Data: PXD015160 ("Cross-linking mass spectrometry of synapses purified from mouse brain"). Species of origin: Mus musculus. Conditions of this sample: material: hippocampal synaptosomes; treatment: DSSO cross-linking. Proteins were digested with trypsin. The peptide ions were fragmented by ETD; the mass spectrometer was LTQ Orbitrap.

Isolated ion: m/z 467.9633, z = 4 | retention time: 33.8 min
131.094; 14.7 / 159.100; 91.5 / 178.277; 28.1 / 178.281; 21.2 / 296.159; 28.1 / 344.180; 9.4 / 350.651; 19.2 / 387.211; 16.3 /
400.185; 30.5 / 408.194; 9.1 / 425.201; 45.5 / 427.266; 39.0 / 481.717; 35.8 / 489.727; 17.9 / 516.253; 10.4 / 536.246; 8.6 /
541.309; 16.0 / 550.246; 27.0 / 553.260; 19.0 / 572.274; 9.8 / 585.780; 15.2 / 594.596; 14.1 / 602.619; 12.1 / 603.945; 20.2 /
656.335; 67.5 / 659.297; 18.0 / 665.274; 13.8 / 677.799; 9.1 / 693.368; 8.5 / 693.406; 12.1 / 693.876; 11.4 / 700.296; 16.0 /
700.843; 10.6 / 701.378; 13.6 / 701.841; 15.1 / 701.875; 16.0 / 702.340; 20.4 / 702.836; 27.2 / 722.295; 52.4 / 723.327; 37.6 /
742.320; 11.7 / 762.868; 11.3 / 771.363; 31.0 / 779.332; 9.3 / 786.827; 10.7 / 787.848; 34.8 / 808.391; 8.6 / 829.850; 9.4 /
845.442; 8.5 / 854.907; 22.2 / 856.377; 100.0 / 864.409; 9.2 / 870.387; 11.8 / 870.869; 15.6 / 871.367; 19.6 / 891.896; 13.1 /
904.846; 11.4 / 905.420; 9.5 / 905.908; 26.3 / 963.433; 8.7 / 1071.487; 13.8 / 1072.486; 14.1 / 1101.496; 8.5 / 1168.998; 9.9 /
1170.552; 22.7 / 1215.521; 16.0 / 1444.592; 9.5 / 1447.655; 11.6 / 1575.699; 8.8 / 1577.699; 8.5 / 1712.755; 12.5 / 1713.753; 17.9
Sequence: ALPQNDDHYVM[Oxidation]QEHR
Conf.: 99%
Alternatives: nothing close
Calculated monoisotopic mass: 1867.8271 Da | Precursor error: -1.6 ppm | Share of listed intensity explained: 59% | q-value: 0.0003 | Organism: Mus musculus | Neutral mass: 1867.824 Da
Identified fragments: 159.100 z1, 296.159 z2, 425.201 z3, 553.260 z4, 700.296 z5, 350.651 z5^2+, 400.185 z6^2+, 481.717 z7^2+, 550.246 z8^2+, 665.274 z10^2+, 722.295 z11^2+, 594.596 z14^3+, 427.266 c4, 541.309 c5, 656.335 c6, 771.363 c7, 1071.487 c9, 536.246 c9^2+, 1170.552 c10, 585.780 c10^2+, 659.297 c11^2+, 723.327 c12^2+, 787.848 c13^2+, 856.377 c14^2+, 963.433 z7+1, 1215.521 z9+1, 1444.592 z11+1, 1072.486 c9 13C